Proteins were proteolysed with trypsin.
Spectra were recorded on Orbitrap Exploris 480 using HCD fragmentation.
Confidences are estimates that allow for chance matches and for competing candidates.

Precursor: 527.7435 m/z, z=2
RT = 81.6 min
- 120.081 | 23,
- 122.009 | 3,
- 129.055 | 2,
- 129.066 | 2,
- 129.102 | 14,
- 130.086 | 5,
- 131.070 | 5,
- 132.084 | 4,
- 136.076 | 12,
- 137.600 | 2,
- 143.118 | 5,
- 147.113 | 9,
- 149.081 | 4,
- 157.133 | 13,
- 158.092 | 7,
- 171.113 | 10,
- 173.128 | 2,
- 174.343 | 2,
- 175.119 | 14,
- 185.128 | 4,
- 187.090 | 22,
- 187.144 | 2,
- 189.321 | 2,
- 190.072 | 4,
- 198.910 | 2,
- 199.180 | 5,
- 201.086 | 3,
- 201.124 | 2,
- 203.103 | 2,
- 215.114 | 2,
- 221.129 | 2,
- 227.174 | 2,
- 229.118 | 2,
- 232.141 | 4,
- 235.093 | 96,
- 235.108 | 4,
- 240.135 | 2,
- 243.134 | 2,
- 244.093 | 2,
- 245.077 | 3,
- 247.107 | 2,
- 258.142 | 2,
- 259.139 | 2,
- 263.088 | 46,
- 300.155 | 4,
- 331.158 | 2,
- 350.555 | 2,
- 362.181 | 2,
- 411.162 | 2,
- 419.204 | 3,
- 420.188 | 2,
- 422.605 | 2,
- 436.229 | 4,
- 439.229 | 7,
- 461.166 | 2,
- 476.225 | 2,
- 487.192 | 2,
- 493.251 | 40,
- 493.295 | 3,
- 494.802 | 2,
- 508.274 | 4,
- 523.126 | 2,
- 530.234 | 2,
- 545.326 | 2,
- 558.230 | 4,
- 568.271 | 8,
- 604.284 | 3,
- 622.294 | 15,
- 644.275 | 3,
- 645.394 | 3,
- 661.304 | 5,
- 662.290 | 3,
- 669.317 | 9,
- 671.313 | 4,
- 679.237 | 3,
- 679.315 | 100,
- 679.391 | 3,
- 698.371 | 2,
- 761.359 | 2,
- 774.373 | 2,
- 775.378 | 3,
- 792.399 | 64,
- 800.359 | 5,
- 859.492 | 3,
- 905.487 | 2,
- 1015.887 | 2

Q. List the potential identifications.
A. C[Methylthio]LLGEGGFGR (0.99)

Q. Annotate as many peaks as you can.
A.
120.08	imm F
122.01	a1
143.12	LG-CO internal
158.09	y1-NH3
171.11	LG internal
175.12	y1
199.18	LL-CO internal
215.11	y2-NH3
227.17	LL internal
232.14	y2
235.09	a2
244.09	GEG internal
245.08	b2-H2O
263.09	b2
300.16	LGE internal
331.16	y7-H2O^2
362.18	y3-NH3
419.20	y4-NH3
436.23	y4
476.23	y5-NH3
493.25	y5
604.28	y6-H2O
622.29	y6
661.30	y7-H2O
662.29	y7-NH3
679.32	y7
775.38	y8-NH3
792.40	y8
905.49	y9